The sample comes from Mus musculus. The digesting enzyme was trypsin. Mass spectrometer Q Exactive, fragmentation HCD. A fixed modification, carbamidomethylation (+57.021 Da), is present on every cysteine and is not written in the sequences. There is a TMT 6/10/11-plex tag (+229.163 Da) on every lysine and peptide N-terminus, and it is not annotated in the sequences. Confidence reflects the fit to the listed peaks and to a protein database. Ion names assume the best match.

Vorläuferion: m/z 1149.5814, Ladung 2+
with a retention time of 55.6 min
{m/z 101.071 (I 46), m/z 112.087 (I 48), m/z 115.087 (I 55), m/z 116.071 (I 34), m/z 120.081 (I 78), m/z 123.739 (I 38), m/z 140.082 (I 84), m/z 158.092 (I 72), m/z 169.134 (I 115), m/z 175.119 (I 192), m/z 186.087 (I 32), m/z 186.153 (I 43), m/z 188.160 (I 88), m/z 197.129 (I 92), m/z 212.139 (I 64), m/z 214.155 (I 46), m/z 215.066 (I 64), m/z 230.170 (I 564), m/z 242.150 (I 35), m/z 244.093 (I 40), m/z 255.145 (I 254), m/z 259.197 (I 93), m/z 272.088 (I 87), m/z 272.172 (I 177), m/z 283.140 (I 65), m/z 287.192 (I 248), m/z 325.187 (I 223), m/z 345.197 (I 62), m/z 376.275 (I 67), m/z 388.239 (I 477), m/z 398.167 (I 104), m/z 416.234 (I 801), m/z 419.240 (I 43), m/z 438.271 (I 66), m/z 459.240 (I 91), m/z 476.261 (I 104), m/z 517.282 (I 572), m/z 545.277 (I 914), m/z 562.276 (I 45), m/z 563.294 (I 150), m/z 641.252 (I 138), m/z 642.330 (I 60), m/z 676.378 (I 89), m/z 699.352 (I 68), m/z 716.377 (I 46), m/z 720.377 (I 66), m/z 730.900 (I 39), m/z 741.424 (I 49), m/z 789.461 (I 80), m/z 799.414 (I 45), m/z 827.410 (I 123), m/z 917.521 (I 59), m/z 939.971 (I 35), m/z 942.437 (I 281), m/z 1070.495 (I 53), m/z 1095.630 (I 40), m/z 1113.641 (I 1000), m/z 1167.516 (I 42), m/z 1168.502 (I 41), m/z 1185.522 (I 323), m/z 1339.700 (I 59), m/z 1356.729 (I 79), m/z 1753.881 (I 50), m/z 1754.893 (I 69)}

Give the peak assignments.
1113.64 y(10)+
545.28 b(3)+
416.23 b(2)+
517.28 a(3)+
230.17 intact tag
388.24 a(2)+
1185.52 b(9)+
942.44 b(7)+
255.15 y(2)-NH3+
287.19 b(1)+
325.19 internal PVQ
175.12 y(1)+
272.17 y(2)+
563.29 y(5)+
641.25 internal PGQDQD
827.41 b(6)+
169.13 internal PV-CO
398.17 internal PGQD
476.26 y(4)+
259.20 a(1)+
197.13 internal PV
459.24 y(4)-NH3+
676.38 y(6)+
789.46 y(7)+
1356.73 y(12)+
120.08 immonium F
158.09 y(1)-NH3+
1754.89 y(16)+ isotope
699.35 b(5)+
438.27 internal PVQL
283.14 internal PGQ
642.33 b(4)+
917.52 y(8)+
1339.70 y(12)-NH3+
1070.50 b(8)+
1753.88 y(16)+
112.09 immonium R-NH3
101.07 immonium Q
214.16 internal QL-CO
799.41 a(6)+
419.24 y(3)+
1167.52 b(9)-H2O+
1168.50 b(9)-NH3+
244.09 internal QD
1095.63 y(10)-H2O+
242.15 internal QL
186.09 internal GQ

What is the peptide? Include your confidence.
GEEPGQDQDPVQLLSGFPR - confident

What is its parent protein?
UBX domain-containing protein 1 (Ubxn1, Q922Y1), residues 248 to 266.

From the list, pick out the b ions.
b1, b2, b3, b4, b5, b6, b7, b8 and b9.